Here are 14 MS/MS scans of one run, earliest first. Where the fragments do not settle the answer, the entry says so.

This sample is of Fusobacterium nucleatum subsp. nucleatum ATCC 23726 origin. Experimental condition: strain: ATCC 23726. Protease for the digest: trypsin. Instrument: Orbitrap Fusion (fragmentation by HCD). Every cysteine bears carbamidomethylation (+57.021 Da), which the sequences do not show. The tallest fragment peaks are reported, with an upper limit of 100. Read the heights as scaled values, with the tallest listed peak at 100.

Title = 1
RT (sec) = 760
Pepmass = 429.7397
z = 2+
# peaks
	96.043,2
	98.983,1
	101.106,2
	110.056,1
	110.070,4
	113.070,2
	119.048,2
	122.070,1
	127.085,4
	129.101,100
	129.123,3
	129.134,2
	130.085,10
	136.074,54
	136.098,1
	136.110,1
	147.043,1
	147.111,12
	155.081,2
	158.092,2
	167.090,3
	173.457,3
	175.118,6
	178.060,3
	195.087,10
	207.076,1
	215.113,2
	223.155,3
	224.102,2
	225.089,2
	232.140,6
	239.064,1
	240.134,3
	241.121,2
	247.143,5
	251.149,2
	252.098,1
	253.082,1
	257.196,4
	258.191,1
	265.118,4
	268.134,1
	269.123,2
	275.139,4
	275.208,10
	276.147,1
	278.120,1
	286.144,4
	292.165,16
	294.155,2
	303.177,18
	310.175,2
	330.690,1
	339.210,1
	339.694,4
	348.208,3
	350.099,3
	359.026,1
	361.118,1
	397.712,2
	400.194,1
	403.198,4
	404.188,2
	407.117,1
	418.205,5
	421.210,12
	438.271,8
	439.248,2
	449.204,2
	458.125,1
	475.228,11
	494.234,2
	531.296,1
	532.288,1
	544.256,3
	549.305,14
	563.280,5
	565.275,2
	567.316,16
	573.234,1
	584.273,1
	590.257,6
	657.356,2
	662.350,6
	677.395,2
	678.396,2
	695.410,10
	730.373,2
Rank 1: none found

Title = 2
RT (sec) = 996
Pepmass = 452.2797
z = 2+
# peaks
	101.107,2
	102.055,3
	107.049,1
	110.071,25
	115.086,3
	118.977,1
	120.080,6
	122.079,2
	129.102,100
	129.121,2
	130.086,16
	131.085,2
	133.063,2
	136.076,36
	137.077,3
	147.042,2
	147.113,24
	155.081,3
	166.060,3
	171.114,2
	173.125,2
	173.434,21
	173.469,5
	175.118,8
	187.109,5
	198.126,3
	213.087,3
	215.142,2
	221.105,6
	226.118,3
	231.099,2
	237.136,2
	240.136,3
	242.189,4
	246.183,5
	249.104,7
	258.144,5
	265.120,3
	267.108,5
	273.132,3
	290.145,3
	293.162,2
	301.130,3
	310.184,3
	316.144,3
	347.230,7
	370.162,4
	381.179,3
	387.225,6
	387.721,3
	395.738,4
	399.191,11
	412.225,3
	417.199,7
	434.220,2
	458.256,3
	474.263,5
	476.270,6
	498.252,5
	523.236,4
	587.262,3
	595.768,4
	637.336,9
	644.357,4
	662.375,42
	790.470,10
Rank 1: IKSVETVK - high
Precursor mass error: +1.3 ppm; Source protein: Tyrosine phenol-lyase (tpl, Q8RHM6); Location: 13-20
Fragment ions: 129.102 y1-H2O | 662.375 y6 | 147.113 y1 | 130.086 y1-NH3 | 790.470 y7 | 347.230 y3 | 417.199 int(SVET) | 387.225 y7-NH3++ | 476.270 y4 | 246.183 y2 | 395.738 y7++ | 644.357 y6-H2O | 242.189 b2 | 102.055 imm. E | 101.107 imm. K

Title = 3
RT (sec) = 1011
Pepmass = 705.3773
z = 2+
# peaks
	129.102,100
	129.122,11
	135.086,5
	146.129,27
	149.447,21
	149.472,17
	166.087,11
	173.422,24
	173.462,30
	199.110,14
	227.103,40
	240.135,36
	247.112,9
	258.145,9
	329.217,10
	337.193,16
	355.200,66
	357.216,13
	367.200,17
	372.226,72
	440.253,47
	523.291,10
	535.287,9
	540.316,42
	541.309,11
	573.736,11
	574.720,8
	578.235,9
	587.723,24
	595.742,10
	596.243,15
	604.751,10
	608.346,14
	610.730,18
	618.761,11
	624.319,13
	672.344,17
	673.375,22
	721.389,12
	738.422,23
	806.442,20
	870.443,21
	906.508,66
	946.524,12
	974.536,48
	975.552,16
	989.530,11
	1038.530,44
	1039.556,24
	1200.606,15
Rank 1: not identified

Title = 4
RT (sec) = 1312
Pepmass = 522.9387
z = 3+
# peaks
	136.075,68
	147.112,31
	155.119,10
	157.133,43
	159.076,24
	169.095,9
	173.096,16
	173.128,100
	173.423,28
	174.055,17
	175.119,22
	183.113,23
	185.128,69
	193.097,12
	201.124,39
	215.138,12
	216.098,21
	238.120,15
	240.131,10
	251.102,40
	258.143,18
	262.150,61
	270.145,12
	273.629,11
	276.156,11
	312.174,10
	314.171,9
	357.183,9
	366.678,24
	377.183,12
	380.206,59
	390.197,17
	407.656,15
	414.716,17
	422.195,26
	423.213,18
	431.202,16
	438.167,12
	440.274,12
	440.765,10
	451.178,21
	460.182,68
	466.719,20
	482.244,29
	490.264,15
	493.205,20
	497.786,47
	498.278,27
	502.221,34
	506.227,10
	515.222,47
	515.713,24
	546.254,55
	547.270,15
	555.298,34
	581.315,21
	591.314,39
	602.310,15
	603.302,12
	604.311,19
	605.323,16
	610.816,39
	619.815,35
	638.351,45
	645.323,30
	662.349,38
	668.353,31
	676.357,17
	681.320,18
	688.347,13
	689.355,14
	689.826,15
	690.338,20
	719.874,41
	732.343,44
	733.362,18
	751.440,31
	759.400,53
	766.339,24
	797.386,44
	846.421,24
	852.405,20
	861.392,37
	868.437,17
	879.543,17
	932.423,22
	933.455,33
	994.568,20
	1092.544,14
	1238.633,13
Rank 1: not identified

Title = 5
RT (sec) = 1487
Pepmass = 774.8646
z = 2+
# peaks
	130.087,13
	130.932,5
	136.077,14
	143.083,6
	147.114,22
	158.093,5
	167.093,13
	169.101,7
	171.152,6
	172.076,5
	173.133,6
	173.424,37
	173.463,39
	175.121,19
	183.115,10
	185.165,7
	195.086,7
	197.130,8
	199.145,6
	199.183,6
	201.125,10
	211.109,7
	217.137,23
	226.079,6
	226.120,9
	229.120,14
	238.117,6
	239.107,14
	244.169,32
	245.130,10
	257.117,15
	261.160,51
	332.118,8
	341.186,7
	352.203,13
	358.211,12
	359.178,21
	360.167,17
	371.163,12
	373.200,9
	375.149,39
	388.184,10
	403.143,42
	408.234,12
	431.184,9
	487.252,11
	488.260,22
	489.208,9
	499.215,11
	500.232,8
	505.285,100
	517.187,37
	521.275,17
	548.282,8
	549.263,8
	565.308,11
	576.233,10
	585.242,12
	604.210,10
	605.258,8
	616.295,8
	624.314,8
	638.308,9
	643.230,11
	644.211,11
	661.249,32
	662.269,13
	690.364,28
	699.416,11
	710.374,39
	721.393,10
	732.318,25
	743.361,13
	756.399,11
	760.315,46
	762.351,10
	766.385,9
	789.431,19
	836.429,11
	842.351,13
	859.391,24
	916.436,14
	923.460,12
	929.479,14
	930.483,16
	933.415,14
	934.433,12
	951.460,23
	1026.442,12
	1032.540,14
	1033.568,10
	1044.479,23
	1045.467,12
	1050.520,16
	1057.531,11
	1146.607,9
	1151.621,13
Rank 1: no confident match

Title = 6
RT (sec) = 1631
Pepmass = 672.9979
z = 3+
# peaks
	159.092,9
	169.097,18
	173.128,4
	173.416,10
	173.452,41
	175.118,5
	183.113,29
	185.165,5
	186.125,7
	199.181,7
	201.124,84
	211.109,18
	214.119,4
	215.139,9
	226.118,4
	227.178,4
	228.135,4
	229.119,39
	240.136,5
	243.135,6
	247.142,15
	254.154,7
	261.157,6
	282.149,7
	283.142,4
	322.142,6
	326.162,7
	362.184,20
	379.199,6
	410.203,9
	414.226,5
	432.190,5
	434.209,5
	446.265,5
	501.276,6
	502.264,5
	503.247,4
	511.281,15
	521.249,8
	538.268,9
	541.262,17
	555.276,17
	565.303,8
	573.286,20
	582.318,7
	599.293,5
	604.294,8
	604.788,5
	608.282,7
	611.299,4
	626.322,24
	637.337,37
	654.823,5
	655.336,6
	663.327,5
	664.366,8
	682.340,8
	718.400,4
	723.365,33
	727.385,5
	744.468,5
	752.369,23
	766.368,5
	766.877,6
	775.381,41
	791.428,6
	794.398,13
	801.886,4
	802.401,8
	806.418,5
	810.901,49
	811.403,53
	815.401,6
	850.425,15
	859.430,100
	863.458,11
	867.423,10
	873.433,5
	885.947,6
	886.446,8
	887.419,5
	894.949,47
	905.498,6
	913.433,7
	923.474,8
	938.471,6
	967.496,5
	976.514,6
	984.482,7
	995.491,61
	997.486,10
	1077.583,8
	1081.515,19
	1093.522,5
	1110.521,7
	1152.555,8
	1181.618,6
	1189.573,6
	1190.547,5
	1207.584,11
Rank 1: unassigned

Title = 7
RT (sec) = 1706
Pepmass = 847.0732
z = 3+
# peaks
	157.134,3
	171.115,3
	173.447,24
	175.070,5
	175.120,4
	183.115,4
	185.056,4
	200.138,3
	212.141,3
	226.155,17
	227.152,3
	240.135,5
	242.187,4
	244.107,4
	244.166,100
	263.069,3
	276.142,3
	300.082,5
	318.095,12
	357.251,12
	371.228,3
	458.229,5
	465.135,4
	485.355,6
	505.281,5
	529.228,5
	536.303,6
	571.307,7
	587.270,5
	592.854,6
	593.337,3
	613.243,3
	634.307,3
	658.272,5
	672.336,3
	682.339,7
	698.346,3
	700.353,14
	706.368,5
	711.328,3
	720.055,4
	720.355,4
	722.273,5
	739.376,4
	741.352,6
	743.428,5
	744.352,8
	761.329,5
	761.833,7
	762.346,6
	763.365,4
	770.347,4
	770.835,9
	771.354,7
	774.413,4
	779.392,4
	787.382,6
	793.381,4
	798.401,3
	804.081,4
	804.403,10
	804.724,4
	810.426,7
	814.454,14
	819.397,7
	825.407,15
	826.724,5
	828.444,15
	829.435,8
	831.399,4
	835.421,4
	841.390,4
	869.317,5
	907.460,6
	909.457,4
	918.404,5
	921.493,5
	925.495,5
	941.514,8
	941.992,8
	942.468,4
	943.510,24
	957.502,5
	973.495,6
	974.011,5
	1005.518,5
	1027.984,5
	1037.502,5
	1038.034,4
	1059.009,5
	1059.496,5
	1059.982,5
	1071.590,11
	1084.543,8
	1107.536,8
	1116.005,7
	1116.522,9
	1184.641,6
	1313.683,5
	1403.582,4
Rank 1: no reliable match

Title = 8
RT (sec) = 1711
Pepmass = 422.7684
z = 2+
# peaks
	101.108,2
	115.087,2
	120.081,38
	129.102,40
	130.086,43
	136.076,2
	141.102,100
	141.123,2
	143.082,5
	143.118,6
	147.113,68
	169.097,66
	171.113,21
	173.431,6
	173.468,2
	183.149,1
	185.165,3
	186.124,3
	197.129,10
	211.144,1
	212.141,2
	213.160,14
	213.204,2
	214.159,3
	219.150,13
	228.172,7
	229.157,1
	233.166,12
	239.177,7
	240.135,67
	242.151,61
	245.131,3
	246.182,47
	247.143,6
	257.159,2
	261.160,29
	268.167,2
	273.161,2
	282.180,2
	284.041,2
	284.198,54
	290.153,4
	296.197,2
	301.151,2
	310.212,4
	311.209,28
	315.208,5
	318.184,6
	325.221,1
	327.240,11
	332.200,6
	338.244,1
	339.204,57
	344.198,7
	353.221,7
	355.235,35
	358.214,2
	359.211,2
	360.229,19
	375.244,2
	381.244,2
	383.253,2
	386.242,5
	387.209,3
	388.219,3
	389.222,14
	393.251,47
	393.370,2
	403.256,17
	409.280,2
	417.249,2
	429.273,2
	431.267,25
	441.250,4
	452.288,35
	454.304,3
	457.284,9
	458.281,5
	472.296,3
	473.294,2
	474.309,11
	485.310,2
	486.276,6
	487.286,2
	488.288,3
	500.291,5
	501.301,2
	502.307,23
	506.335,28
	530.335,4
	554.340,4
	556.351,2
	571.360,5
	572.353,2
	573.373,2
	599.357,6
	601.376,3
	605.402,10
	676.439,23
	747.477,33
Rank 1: IQLPFVK - very low
Fragment ions: 147.113 y1 | 242.151 b2 | 339.204 int(QLP) | 393.251 y3 | 246.182 y2 | 130.086 y1-NH3 | 129.102 y1-H2O | 120.081 imm. F | 355.235 b3 | 452.288 b4 | 327.240 a3 | 457.284 int(LPFV) | 344.198 int(PFV) | 228.172 y2-H2O | 599.357 b5 | 571.360 a5 | 472.296 y4-H2O | 358.214 int(LPF) | 101.108 imm. K | 229.157 y2-NH3

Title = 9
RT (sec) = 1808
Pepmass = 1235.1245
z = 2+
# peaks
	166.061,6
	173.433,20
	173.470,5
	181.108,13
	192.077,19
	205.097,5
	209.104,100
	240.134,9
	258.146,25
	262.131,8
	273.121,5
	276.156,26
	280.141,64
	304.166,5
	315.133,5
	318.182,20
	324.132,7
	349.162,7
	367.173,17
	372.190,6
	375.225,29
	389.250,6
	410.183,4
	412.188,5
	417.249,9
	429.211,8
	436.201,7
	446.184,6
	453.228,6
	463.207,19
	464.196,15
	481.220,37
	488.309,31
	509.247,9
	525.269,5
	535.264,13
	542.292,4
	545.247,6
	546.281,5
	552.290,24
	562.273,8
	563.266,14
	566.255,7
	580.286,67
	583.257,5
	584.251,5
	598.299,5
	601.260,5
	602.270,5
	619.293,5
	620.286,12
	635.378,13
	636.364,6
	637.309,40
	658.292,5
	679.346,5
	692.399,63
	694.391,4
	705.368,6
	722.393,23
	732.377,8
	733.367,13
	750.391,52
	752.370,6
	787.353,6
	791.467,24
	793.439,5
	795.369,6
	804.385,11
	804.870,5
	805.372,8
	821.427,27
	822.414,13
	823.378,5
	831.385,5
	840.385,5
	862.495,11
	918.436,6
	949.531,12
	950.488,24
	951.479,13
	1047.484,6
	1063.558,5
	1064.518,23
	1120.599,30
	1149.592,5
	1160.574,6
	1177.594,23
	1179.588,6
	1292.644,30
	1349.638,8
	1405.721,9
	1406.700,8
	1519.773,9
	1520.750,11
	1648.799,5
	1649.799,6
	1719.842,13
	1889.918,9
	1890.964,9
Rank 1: unassigned
Seems to contain ions of: AHASNVGIAENIGNGNSAVGFLVEK, charge 2, m/z 1234.63; its peaks: 209.104 b2 | 276.156 y2 | 280.141 b3 | 367.173 b4 | 375.225 y3 | 488.309 y4 | 580.286 b6 | 635.378 y5 | 637.309 b7 | 692.399 y6 | 750.391 b8 | 791.467 y7 | 821.427 b9 | 949.531 y9 | 1064.518 b11 | 1120.599 y11 | 1177.594 b12

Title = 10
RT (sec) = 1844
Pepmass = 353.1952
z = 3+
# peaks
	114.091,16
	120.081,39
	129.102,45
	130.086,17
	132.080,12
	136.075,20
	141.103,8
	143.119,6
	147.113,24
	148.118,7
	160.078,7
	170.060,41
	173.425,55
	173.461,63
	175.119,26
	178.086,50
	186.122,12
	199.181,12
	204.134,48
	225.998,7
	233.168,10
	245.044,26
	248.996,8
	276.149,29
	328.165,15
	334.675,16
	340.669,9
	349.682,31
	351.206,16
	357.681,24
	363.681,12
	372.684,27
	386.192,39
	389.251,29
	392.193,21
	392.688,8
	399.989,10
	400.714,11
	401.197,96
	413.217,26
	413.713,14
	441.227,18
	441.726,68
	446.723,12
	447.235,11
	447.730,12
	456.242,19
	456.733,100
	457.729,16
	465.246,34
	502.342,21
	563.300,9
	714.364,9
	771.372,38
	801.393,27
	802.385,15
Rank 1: not identified

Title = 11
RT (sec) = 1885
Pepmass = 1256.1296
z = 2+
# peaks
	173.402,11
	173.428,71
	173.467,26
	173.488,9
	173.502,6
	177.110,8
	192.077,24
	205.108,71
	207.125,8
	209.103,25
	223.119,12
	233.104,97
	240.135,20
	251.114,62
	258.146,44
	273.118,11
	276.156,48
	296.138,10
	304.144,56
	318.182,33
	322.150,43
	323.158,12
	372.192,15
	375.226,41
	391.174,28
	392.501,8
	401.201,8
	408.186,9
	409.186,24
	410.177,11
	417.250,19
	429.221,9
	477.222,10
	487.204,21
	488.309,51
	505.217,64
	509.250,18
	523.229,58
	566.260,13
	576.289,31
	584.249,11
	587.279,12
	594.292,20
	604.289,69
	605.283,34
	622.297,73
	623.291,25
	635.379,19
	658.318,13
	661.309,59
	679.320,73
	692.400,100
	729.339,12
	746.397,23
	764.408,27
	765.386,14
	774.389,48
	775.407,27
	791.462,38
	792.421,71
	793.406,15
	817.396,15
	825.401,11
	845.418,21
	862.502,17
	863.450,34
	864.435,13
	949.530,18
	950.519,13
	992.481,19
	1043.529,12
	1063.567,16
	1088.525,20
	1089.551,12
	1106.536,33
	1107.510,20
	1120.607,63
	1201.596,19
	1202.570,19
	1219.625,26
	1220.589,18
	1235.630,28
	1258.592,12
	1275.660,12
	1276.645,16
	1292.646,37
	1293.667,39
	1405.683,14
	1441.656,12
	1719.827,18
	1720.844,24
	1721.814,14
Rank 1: not identified

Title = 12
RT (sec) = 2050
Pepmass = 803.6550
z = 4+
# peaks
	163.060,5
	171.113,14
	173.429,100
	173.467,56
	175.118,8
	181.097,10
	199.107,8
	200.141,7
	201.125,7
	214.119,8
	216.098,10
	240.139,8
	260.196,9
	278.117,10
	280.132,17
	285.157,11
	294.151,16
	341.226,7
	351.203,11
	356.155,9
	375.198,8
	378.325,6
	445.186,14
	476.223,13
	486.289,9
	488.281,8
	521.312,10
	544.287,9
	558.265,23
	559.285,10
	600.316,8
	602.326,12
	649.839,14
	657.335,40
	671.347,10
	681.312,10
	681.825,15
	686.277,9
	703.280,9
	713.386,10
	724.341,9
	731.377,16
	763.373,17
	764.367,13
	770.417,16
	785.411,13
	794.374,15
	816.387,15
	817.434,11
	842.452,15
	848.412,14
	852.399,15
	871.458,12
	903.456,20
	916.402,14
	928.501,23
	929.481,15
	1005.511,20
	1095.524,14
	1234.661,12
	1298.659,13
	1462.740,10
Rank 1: not identified

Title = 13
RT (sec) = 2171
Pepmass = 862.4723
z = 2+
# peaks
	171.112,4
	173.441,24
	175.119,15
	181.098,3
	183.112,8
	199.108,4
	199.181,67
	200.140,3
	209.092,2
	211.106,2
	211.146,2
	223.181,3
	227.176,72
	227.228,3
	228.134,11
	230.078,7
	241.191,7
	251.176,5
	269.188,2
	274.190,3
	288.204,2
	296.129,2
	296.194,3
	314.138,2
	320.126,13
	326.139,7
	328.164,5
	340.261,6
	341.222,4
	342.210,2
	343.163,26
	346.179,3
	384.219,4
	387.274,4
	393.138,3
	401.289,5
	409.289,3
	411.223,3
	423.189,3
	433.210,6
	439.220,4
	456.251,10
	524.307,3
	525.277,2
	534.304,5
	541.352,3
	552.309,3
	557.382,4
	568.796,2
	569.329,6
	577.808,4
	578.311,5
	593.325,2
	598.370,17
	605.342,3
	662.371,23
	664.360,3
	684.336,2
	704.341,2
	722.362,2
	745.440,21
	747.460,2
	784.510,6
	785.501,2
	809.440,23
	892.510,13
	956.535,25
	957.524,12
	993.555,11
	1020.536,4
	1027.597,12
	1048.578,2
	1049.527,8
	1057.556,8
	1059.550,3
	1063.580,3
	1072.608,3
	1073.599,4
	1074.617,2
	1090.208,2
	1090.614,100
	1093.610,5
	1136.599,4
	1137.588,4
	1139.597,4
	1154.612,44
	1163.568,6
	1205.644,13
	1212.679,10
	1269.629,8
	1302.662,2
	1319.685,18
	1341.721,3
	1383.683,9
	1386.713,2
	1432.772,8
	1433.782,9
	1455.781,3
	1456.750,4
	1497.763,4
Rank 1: not identified
Seems to contain ions of: ILLNDPTFFGAM(+15.99)LVR, charge 2, m/z 861.97; its peaks: 175.119 y1 | 227.176 b2 | 274.190 y2 | 340.261 b3 | 387.274 y3 | 534.304 y4 | 569.329 b5 | 605.342 y5 | 1057.556 y9 | 1269.629 y11

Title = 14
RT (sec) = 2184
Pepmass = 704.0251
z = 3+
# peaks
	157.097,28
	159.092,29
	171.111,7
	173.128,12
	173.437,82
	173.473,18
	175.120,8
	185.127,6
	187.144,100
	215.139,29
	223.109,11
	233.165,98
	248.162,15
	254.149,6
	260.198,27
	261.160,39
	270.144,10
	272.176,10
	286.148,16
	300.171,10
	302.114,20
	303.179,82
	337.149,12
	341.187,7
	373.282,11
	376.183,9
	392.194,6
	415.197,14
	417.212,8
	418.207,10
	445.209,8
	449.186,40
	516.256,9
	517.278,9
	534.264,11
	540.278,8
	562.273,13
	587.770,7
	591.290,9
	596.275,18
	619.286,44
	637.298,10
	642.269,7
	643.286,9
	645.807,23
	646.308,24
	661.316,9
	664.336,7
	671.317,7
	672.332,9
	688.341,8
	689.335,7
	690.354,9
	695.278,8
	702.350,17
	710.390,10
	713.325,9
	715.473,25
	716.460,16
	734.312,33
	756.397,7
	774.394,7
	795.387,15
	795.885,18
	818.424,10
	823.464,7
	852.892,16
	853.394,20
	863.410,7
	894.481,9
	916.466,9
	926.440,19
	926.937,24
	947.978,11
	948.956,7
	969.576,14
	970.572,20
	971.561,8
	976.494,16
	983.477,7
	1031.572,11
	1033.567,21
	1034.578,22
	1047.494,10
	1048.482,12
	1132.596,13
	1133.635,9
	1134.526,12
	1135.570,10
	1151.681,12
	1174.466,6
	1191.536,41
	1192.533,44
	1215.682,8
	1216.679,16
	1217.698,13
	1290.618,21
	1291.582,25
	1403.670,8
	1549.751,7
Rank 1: none found